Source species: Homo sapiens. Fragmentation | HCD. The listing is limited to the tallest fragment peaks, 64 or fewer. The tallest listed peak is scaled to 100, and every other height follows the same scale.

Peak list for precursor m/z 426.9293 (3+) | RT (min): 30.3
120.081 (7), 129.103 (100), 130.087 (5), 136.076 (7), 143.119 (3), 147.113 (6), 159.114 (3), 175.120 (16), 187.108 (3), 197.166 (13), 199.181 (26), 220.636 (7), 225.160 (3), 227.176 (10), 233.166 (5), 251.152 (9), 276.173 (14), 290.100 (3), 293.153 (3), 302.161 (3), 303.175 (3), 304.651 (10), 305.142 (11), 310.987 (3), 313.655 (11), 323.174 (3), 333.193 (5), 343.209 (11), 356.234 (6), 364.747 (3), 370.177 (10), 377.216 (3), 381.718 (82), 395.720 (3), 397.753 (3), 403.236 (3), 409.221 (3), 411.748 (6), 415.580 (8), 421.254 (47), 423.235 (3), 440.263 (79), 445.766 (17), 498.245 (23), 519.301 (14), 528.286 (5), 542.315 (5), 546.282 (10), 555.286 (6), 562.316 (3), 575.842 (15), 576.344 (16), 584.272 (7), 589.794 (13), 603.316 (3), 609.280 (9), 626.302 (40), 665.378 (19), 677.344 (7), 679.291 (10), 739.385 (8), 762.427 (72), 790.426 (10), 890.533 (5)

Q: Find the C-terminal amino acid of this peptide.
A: Residue: arginine (R).

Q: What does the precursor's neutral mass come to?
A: The calculation (m/z − 1.00728) × 3 returns 1277.766 Da.

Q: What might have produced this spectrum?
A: KLFKPPQPPAR [0.99]

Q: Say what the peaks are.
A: y7^2 (381.718), y4 (440.263), y7 (762.427), precursor-17^3 (421.254), y6 (665.378), y8^2 (445.766), y10^2 isotope (576.344), y1 (175.120), y10^2 (575.842), y9^2 (519.301), internal FK (276.173), y3 (343.209), imm(F) (120.081), y4^2 (220.636), b7-17^2 (411.748), b6^2 (356.234), y6^2 (333.193), y8 (890.533), b2-17 (225.160), internal PPQ (323.174), y4-17 (423.235)

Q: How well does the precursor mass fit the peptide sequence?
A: The calculated m/z comes out at 426.9276, for an error of +4.1 ppm.

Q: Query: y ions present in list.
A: y1, y3, y4, y6, y7, y8, y9 and y10.